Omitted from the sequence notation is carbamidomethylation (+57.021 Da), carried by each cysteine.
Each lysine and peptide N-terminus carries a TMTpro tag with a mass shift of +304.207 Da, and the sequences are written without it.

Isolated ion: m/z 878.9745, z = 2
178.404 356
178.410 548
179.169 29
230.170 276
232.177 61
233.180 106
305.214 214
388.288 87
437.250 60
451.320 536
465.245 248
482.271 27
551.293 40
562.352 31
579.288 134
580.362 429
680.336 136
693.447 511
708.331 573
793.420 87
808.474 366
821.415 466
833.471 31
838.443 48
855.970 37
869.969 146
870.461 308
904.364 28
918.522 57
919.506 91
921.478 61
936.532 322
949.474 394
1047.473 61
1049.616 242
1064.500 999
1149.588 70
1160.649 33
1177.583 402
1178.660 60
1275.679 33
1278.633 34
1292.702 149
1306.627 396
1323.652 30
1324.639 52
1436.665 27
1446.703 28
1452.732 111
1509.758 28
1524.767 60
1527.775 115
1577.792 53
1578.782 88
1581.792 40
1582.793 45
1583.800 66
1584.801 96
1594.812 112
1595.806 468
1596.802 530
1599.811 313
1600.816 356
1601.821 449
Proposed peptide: CNELQDIEK 0.99
Formula: C62[13C]14H127N15[15N]4O25S
Calculated monoisotopic mass: 1755.9322 Da
Bond coverage: 8 of 8
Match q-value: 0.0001
Annotated peaks: 305.214 is tag ion, 437.250 is a1, 451.320 is y1, 465.245 is b1, 551.293 is a2, 562.352 is y2-H2O, 579.288 is b2, 580.362 is y2, 680.336 is a3, 693.447 is y3, 708.331 is b3, 793.420 is a4, 808.474 is y4, 821.415 is b4, 869.969 is parent-H2O(2+), 870.461 is parent-NH3(2+), 918.522 is y5-H2O, 919.506 is y5-NH3, 921.478 is a5, 936.532 is y5, 949.474 is b5, 1047.473 is b6-NH3, 1049.616 is y6, 1064.500 is b6, 1149.588 is a7, 1160.649 is y7-H2O, 1177.583 is b7, 1178.660 is y7, 1275.679 is y8-NH3, 1278.633 is a8, 1292.702 is y8, 1306.627 is b8

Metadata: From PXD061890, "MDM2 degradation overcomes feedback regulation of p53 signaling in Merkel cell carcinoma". The sample originates from Homo sapiens. Digestion of the proteins employed trypsin. Measured on Orbitrap Fusion Lumos (HCD).